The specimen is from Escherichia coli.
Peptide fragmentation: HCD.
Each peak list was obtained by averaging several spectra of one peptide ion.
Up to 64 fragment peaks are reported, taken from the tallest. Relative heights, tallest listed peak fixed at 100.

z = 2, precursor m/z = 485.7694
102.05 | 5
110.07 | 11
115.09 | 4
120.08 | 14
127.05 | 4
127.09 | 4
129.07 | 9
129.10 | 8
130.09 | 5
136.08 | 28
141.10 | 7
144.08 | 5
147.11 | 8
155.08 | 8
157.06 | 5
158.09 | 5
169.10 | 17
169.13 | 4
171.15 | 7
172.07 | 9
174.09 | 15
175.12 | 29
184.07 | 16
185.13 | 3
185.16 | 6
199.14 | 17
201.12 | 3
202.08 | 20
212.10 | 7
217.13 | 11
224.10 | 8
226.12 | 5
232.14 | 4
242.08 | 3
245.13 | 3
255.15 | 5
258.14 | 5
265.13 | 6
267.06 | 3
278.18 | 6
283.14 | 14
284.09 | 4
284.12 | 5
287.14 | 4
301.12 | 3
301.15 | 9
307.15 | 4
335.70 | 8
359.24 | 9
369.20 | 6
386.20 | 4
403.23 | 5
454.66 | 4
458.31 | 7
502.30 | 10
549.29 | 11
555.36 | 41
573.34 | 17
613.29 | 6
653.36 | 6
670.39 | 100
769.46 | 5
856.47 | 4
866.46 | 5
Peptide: NSVPAVVER
P(correct): 0.99
Mods: none; Protein: Isocitrate lyase (aceA, P0A9G6); Order taken from the database: N1-S2, V7-E8
Peak assignments: immonium E 102.05, int. PA-CO 141.10, y1-NH3 158.09, int. PA 169.10, int. VV-CO 171.15, a2 174.09, y1 175.12, b2-H2O 184.07, int. VV 199.14, b2 202.08, b3-H2O 283.14, b3-NH3 284.12, y2-NH3 287.14, b3 301.15, y6²⁺ 335.70, y3-NH3 386.20, y3 403.23, y4 502.30, y5 573.34, y6-NH3 653.36, y6 670.39, y7 769.46